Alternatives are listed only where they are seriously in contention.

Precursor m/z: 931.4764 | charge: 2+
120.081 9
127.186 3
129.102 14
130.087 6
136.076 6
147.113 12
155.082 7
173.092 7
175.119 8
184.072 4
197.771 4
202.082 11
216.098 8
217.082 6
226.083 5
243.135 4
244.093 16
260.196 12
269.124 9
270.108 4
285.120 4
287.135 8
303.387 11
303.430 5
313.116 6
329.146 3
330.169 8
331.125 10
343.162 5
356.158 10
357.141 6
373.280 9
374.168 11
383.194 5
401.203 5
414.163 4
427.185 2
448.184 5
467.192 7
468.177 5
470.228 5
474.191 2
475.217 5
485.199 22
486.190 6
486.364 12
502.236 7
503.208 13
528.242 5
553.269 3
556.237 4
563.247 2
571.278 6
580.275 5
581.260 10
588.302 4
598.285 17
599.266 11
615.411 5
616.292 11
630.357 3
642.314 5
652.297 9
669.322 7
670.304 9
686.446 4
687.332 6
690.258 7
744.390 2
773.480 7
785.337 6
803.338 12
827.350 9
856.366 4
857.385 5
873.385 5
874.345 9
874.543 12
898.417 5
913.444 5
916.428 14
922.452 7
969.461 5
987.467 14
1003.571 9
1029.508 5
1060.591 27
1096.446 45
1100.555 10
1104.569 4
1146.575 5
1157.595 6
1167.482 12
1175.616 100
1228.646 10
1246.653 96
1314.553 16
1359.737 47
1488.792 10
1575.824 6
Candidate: ATNSELAN[Deamidated]GETSAELIIK (99%)
Modified residues: deamidation on N8
Chemical formula: C78H132N20O32
Share of listed intensity explained: 63%
Cleavages seen: 15 of 17
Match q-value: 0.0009
Observed mass: 1860.938 Da
Order not fixed by the main ion series: A1-T2, E10-T11
Explained peaks: 1175.616 y11 | 1246.653 y12 | 1359.737 y13 | 1060.591 y10 | 485.199 b5-H2O | 598.285 b6-H2O | 244.093 int. AN[Deamidated]G | 129.102 y1-H2O | 503.208 b5 | 260.196 y2 | 486.364 y4 | 147.113 y1 | 202.082 int. NS | 616.292 b6 | 374.168 b4 | 599.266 b6-NH3 | 331.125 int. NSE | 1488.792 y14 | 1228.646 y12-H2O | 356.158 b4-H2O | 373.280 y3 | 1003.571 y9 | 670.304 b7-NH3 | 269.124 b3-H2O | 216.098 int. TN | 287.135 b3 | 173.092 b2 | 155.082 b2-H2O | 669.322 b7-H2O | 773.480 y7 | 486.190 b5-NH3 | 1157.595 y11-H2O | 313.116 int. NSE-H2O | 217.082 int. SE | 357.141 b4-NH3 | 785.337 b8-NH3 | 1575.824 y15 | 687.332 b7 | 130.087 y1-NH3 | 615.411 y5 | 401.203 int. SELA | 475.217 a5 | 588.302 a6 | 184.072 int. NS-H2O | 686.446 y6 | 270.108 b3-NH3 | 243.135 int. EL

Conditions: Enzymatic digestion was performed using trypsin. Dissociation method: HCD.